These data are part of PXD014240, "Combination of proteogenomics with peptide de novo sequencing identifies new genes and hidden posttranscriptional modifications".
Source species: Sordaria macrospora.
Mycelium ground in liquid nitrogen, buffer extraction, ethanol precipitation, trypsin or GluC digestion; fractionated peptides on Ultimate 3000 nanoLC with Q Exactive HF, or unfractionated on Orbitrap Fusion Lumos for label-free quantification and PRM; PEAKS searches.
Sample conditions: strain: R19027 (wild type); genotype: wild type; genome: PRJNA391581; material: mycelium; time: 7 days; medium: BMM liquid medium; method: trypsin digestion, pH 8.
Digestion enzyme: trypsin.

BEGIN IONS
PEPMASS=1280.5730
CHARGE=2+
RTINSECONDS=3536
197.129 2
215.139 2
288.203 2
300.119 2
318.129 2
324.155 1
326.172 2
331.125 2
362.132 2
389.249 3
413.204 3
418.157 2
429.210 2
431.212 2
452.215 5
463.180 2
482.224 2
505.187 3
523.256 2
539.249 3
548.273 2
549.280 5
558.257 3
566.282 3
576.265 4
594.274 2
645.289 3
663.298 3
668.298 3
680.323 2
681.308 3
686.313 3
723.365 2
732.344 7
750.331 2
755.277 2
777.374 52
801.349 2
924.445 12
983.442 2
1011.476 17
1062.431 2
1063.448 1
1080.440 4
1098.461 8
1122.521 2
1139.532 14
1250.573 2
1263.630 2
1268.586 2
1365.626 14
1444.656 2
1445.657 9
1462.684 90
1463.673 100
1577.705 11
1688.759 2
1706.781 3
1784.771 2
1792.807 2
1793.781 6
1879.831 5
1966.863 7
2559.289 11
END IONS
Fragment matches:
197.129	b2-H2O+
215.139	b2+
288.203	y2+
300.119	TES-H2O internal
318.129	TES internal
324.155	PPE internal
326.172	b3-H2O+
331.125	SQD internal
389.249	y3+
413.204	b4-H2O+
418.157	SSQD internal
431.212	b4+
452.215	PPEQ internal
539.249	PPEQS internal
549.280	y4+
566.282	a5+
576.265	b5-H2O+
594.274	b5+
663.298	b6-H2O+
680.323	y5+
681.308	b6+
686.313	PPEQSF internal
750.331	b7-H2O+
777.374	y6+
924.445	y7+
983.442	b9+
1011.476	y8+
1080.440	b10-H2O+
1098.461	b10+
1122.521	y9-NH3+
1139.532	y9+
1250.573	y10-H2O+
1268.586	y10+
1365.626	y11+
1444.656	y12-H2O+
1445.657	y12-NH3+
1462.684	y12+
1577.705	y13+
1688.759	y14-NH3+
1792.807	y15+
1879.831	y16+
1966.863	y17+
Best hit: LTESYSSSQDPPEQSFPMC[Carbamidomethyl]TLR - 0.99
Mods: carbamidomethylation on C19 | Error: +2.2 ppm | Matched intensity: 66% | Bonds covered: 17 of 21 | Protein: Ubiquitin-activating enzyme E1 1 (SMACR_01774, A0A8S9A3E3) | Observed mass: 2559.131 Da